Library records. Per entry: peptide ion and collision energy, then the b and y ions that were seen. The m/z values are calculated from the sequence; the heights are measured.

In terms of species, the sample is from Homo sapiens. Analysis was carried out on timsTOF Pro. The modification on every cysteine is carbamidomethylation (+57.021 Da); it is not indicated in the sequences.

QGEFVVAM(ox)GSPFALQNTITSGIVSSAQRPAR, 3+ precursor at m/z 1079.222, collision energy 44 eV
436.738; 90 y8(2+) / 462.198; 57 b4 / 561.267; 100 b5 / 614.841; 99 y12(2+) / 660.335; 26 b6
772.431; 25 y15(2+) / 829.453; 14 y16(2+) / 878.408; 79 b8 / 1107.603; 59 y21(2+) / 1151.119; 40 y22(2+)
1179.630; 67 y23(2+) / 1253.148; 79 y24(2+) / 1288.666; 84 y25(2+) / 1338.200; 59 y26(2+)

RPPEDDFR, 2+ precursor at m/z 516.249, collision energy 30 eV
322.187; 74 y2 / 437.214; 39 y3 / 480.257; 100 b4 / 595.283; 9 b5 / 710.310; 49 b6
778.337; 58 y6 / 857.379; 72 b7 / 875.389; 58 y7

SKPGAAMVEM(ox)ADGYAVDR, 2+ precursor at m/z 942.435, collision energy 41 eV
313.187; 100 b3 / 441.246; 47 b5 / 460.251; 44 y4 / 512.283; 91 b6 / 643.323; 86 b7
680.336; 81 y6 / 742.392; 54 b8 / 795.363; 47 y7 / 1089.507; 44 b11

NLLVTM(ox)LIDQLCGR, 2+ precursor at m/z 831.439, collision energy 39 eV
228.134; 25 b2 / 232.140; 25 y2 / 341.218; 100 b3 / 392.171; 49 y3 / 440.287; 35 b4
505.255; 47 y4 / 541.334; 28 b5 / 633.314; 35 y5 / 688.370; 49 b6 / 748.341; 96 y6
801.454; 37 b7 / 861.425; 29 y7 / 914.538; 30 b8 / 974.509; 28 y8 / 1121.544; 28 y9
1157.623; 8 b10 / 1222.592; 60 y10 / 1321.660; 18 y11 / 1434.744; 4 y12

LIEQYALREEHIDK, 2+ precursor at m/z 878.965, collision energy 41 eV
262.140; 50 y2 / 375.224; 32 y3 / 484.277; 40 b4 / 512.283; 100 y4 / 641.325; 25 y5
647.340; 44 b5 / 718.377; 28 b6 / 770.368; 19 y6 / 926.469; 24 y7 / 987.562; 22 b8
1110.590; 9 y9 / 1116.605; 21 b9 / 1245.647; 40 b10 / 1273.654; 36 y10 / 1401.712; 26 y11
1530.755; 43 y12

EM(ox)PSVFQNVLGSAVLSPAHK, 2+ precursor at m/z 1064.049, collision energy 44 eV
374.138; 79 b3 / 452.262; 98 y4 / 539.294; 100 y5 / 560.238; 58 b5 / 652.378; 64 y6
707.307; 45 b6 / 751.446; 96 y7 / 835.365; 37 b7 / 909.515; 42 y9 / 966.537; 55 y10
1048.477; 45 b9 / 1079.621; 33 y11 / 1218.582; 36 b11

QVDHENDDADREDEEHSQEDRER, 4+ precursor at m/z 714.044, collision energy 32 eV
230.635; 100 y3(2+) / 460.263; 8 y3 / 528.745; 51 y8(2+) / 593.266; 47 y9(2+) / 648.266; 53 b11(2+)
657.787; 47 y10(2+) / 715.301; 41 y11(2+) / 838.333; 50 b7 / 967.873; 43 b16(2+)

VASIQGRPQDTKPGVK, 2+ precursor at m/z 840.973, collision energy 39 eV
303.203; 32 y3 / 371.229; 44 b4 / 400.255; 100 y4 / 528.350; 33 y5 / 629.398; 44 y6
712.410; 39 b7 / 744.425; 21 y7 / 969.536; 18 y9 / 1052.548; 57 b10 / 1281.691; 23 b12